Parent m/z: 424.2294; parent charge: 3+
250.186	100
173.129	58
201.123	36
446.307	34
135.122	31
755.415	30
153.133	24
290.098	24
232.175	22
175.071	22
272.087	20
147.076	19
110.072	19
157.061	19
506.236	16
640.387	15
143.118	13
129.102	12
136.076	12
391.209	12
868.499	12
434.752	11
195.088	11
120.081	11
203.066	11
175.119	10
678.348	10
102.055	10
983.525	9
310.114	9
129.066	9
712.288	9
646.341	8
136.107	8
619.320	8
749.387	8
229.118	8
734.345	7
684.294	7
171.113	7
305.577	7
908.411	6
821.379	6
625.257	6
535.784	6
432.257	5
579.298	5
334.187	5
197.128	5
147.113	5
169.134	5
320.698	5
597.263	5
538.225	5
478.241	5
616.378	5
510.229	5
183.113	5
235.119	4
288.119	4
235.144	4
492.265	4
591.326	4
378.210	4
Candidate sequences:
1) ISSDLDGHPVPK(+6.02) - confident, 99%
PTMs: a heavy SILAC label on K12 | Calculated mass: 1269.6660 Da | Explained intensity: 73% | Bonds covered: 9 of 11 | Protein match: Transketolase (Tkt, P40142) | Residues: 103-114 | Protein's organism: Mus musculus
Assigned peaks:
mz,ion
110.072,immonium H
135.122,y1-H2O
136.107,y1-NH3
147.076,int. SS-CO
153.133,y1
157.061,int. SS-H2O
169.134,int. PV-CO
173.129,a2
175.071,int. SS
183.113,b2-H2O
195.088,int. GH
197.128,int. PV
201.123,b2
203.066,int. SD
229.118,int. DL
232.175,y2-H2O
235.119,int. HP
250.186,y2
272.087,int. SSD-H2O
290.098,int. SSD
310.114,int. DGH
320.698,y6²⁺
334.187,int. HPV
378.210,y7²⁺
391.209,int. GHPV
434.752,y8²⁺
446.307,y4
492.265,y9²⁺
535.784,y10²⁺
579.298,y11²⁺
640.387,y6
755.415,y7
868.499,y8
983.525,y9

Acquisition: In terms of species, the sample is from Mus musculus. Recorded for this sample: treatment: pulsed SILAC heavy lysine diet. The protease here was trypsin. Fragmented by HCD.